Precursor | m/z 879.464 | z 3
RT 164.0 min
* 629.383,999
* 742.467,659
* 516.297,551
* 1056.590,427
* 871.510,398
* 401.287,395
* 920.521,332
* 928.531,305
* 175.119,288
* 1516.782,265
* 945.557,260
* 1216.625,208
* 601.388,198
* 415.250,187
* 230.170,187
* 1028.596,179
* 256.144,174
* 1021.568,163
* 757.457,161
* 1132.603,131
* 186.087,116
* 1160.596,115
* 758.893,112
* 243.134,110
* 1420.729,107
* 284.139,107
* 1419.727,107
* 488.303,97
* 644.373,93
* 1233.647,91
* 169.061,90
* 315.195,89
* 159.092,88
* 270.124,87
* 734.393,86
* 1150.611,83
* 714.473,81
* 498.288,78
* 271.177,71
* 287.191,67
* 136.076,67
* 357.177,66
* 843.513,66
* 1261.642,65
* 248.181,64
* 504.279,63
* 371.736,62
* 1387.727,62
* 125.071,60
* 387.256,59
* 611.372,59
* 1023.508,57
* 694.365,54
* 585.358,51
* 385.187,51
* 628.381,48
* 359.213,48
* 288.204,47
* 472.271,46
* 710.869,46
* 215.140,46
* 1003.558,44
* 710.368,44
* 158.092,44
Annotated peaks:
175.119	y1
288.204	y2
401.287	y3
644.373	y5
757.457	y6
920.521	y7
1021.568	y8
1150.611	y9
287.191	b1
415.250	b2
516.297	b3
629.383	b4
742.467	b5
871.510	b6
928.531	b7
1056.590	b8
158.092	y1-NH3
271.177	y2-NH3
1003.558	y8-H2O
1132.603	y9-H2O
1233.647	y10-CH4SO
1419.727	y11-CH4SO
1516.782	y12-CH4SO
498.288	b3-H2O
611.372	b4-H2O
387.256	a2
488.303	a3
601.388	a4
714.473	a5
843.513	a6
1028.596	a8
186.087	internal GQ
215.140	internal TL
243.134	internal LE
256.144	internal PW-CO
284.139	internal PW
357.177	internal LQD
136.076	imm. Y
159.092	imm. W
230.170	whole tag
1420.729	y11-CH4SO iso1
Sequence: [+229.1629]-GQTLLEGQPWM[+15.9949]ETYLQDILR
ID confidence: 0.90
Mods: a TMT 6/10/11-plex tag on the N-terminus and oxidation on M11
Molecular formula: C115[13C]4H187N28[15N]O36S
Calculated mass: 2635.3519 Da
Matched intensity: 81%
Backbone bonds with an ion: 16 of 19
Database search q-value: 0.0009
Organism: Homo sapiens
Measured neutral mass: 2635.370 Da

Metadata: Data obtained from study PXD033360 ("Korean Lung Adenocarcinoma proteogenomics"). The sample comes from Homo sapiens. The sample: material: lung tissue; clinical group: never-smoker lung adenocarcinoma without EGFR or ALK alteration; extract: tryptic peptides, high-pH reversed-phase fraction, global proteome; fraction: 2. The peptides come from proteins digested with trypsin. Mass spectrometer Q Exactive, fragmentation HCD.